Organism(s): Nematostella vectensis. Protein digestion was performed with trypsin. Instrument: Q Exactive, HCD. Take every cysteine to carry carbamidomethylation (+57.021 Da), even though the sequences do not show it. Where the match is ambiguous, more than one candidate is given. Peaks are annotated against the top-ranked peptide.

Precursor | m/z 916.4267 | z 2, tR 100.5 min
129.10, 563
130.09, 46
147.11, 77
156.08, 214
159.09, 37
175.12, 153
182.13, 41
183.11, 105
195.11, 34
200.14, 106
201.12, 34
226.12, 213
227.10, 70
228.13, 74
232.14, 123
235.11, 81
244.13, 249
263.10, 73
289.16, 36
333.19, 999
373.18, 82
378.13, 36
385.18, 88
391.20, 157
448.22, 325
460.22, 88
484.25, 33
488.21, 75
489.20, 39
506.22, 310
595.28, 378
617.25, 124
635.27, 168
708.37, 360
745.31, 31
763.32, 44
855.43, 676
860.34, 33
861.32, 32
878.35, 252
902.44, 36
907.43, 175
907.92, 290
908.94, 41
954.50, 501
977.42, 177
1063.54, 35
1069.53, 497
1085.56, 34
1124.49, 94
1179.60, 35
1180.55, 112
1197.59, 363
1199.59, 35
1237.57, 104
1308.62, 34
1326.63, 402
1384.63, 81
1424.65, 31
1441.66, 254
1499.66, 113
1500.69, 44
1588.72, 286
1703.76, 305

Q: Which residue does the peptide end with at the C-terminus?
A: That is arginine (R).

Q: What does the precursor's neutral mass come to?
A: 1830.839 Da. Working: subtract the proton mass 1.00728 from the m/z, then multiply by 2.

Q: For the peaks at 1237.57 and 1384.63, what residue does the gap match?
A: The gap amounts to 147.06; the matching residue is phenylalanine (F) at residue mass 147.07.

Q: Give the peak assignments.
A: [(175.12, "y1 +R"), (232.14, "y2 +G"), (333.19, "y3 +T"), (448.22, "y4 +D"), (595.28, "y5 +F"), (708.37, "y6 +L"), (855.43, "y7 +F"), (954.50, "y8 +V"), (1069.53, "y9 +D"), (1197.59, "y10 +Q"), (1326.63, "y11 +E"), (1441.66, "y12 +D"), (1588.72, "y13 +F"), (1703.76, "y14 +D"), (244.13, "b2 +KD"), (391.20, "b3 +F"), (506.22, "b4 +D"), (635.27, "b5 +E"), (763.32, "b6 +Q"), (878.35, "b7 +D"), (977.42, "b8 +V"), (1124.49, "b9 +F"), (1237.57, "b10 +L"), (1384.63, "b11 +F"), (1499.66, "b12 +D"), (1308.62, "y11-H2O"), (226.12, "b2-H2O"), (227.10, "b2-NH3"), (373.18, "b3-H2O"), (488.21, "b4-H2O"), (489.20, "b4-NH3"), (617.25, "b5-H2O"), (745.31, "b6-H2O"), (860.34, "b7-H2O"), (861.32, "b7-NH3"), (907.43, "precursor-H2O²⁺"), (907.92, "precursor-NH3²⁺"), (235.11, "internal-DF-CO"), (263.10, "internal-DF"), (378.13, "internal-DFD")]

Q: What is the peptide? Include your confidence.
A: KDFDEQDVFLFDTGR 0.99